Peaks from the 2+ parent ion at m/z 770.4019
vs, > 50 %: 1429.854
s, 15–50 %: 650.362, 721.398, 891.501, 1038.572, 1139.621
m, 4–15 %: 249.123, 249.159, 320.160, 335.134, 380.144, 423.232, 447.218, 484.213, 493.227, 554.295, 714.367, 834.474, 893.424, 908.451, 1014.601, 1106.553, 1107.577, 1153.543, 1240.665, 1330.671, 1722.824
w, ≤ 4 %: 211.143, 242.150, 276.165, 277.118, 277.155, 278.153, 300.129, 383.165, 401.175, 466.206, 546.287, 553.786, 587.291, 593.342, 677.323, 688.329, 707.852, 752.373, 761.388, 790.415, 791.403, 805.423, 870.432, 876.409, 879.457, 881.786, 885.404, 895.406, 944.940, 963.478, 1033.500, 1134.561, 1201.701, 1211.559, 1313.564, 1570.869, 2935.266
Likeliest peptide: ANNTTFGLAGGIFTR
ID confidence: 99%
PTMs: none; Theoretical neutral mass: 1538.7841 Da; Precursor mass error: +3.3 ppm; Bonds covered: 10 of 14; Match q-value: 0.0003; Protein: Aldehyde dehydrogenase domain-containing protein (NEMVEDRAFT_v1g192075, A7SPJ4); Species: Nematostella vectensis; Order not fixed by the main ion series: A1-N3, G11-I12, T14-R15
Fragment assignments: 242.15 = int(GLA); 276.17 = y2; 300.13 = b3; 383.17 = b4-H2O; 401.18 = b4; 423.23 = y3; 484.21 = b5-H2O; 593.34 = y5; 650.36 = y6; 721.40 = y7; 761.39 = prec-H2O++; 834.47 = y8; 891.50 = y9; 1038.57 = y10; 1139.62 = y11; 1240.67 = y12

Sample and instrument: Sample origin: Nematostella vectensis. The sample was digested using trypsin. MS/MS acquired on Q Exactive. Where isotope peaks gave a fragment's charge, it was converted to its singly charged m/z.